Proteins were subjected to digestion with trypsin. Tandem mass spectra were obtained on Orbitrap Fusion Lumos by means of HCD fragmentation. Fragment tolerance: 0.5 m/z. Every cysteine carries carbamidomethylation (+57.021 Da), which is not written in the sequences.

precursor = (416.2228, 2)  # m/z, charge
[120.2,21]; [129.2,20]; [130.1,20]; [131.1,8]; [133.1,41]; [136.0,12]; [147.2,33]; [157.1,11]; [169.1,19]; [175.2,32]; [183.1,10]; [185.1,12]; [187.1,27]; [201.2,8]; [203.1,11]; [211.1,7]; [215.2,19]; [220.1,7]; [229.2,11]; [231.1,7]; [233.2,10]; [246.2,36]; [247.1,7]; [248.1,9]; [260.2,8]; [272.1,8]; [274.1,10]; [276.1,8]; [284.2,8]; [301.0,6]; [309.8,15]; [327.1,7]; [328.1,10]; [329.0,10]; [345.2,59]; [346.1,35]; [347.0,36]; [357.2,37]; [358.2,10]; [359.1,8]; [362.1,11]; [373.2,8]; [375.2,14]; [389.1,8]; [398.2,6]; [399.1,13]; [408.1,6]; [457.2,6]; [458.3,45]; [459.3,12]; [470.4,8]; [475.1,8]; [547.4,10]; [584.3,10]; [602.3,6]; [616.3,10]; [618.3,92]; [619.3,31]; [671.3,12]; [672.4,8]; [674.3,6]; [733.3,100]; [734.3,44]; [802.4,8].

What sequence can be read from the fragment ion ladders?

For precursor m/z 416.2228 and charge 2+: neutral mass 830.431 Da.

y series, read from the C-terminus, beginning at water plus a proton (19.018):
y1 147.2: +128.2 = K/Q
y2 260.2: +113.0 = L/I
y3 357.2: +97.0 = P
y4 470.4: +113.2 = L/I
y5 584.3: +113.9 = N
y6 671.3: +87.0 = S
Going from the last y ion to the whole peptide (MH+): 160.1 = C(+57.02)

The b ions, taken from the N-terminus, build up from a proton (1.007):
b2 248.1: +247.1 = a gap consistent with C(+57.02) + S
b3 362.1: +114.0 = N
b4 475.1: +113.0 = L/I
Gap between the last b ion and the whole peptide (MH+, less water): 338.3 = a gap (residues unknown)

This spectrum was matched to CSNLPLK, which has a computed mass of 830.432 Da. These steps cannot tell L from I or K from Q.

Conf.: 99%
Annotated peaks: b3-NH3 (345.2) | a1 (133.1) | y3 (357.2) | y1 (147.2) | y1-H2O (129.2) | y6 (671.3) | b3 (362.1) | y3 13C (358.2) | y5 (584.3) | b2 (248.1) | b4 (475.1) | y2 (260.2) | y4 (470.4) | a2 (220.1) | b4-H2O (457.2)